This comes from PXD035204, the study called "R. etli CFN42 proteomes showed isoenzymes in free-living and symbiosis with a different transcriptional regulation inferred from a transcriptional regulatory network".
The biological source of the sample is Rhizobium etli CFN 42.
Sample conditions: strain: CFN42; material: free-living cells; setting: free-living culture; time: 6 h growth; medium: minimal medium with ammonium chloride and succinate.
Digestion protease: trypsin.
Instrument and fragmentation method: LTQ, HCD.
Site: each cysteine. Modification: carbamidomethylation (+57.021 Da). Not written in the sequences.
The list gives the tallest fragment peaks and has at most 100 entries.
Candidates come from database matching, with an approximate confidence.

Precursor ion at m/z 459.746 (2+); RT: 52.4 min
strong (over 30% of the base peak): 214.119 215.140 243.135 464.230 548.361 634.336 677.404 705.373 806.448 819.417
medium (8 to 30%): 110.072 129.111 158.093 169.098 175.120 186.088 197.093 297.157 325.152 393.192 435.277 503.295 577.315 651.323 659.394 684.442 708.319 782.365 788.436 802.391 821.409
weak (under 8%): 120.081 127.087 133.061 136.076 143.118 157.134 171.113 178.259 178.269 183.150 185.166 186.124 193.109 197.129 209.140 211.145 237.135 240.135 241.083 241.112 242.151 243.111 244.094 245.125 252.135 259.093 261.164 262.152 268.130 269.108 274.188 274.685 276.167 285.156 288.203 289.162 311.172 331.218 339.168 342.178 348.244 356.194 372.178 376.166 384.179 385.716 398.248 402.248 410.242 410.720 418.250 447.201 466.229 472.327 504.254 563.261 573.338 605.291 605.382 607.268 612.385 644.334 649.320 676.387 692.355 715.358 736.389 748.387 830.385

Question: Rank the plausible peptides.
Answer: VNAGLAMSR - secure, 99%

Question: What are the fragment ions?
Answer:
143.118: internal-GL-CO
158.093: y1-NH3
171.113: internal-GL
175.120: y1
186.088: internal-NA
186.124: a2
197.093: b2-NH3
214.119: b2
242.151: internal-AGL
243.111: internal-NAG
245.125: y2-NH3
262.152: y2
268.130: b3-NH3
285.156: b3
289.162: y5++
325.152: b4-NH3
342.178: b4
356.194: internal-NAGL
376.166: y3-NH3
393.192: y3
447.201: y4-NH3
464.230: y4
577.315: y5
634.336: y6
705.373: y7
802.391: y8-NH3
819.417: y8

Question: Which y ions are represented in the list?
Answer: y1, y2, y3, y4, y5, y6, y7 and y8.

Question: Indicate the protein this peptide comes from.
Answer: N-carbamoyl-beta-alanine amidohydrolase protein (amaB, Q2K532), residues 219 to 227.

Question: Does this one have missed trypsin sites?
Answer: None.

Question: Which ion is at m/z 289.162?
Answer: The peak at m/z 289.162 is y5++: the last 5 residues (LAMSR), charge 2+.